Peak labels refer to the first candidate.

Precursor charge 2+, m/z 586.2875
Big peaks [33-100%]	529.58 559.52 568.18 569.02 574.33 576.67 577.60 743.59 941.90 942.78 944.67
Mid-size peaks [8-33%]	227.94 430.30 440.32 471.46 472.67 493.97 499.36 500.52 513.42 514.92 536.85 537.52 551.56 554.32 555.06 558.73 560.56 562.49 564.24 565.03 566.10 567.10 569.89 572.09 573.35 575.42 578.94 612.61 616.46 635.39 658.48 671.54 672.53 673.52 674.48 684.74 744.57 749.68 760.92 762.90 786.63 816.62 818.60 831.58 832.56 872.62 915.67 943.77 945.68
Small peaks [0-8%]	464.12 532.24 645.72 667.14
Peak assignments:
ion	m/z
p-18(2+)	577.60
y8	944.67
y9(2+)	529.58
b7-18	743.59
y8+i	945.68
b4-17	471.46
y7	831.58
b7-18+i	744.57
y7+i	832.56
b6	674.48
y8-18(2+)	464.12
Interpretation: NIIM[Oxidation]DASTYK
How sure: confident
Modified residues: oxidation on M4 | Precursor mass error: +1.2 ppm | Share of listed intensity explained: 28% | Protein: Amino acid transporter transmembrane domain-containing protein (SELMODRAFT_270979, D8RNJ5) | Protein's organism: Selaginella moellendorffii | Order taken from the database: M4-A6, S7-K10

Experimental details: The material is from Selaginella moellendorffii. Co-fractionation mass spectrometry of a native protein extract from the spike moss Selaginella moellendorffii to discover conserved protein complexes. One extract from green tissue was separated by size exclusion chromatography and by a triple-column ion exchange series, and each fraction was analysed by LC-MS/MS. The sample: run type: fraction series; material: green tissue; extract: native protein extract, size exclusion chromatography; fraction: SEC fraction 03. Enzyme used for proteolysis: trypsin. Measured on Orbitrap Fusion Lumos. Expect fragment mass errors of up to 0.5 m/z.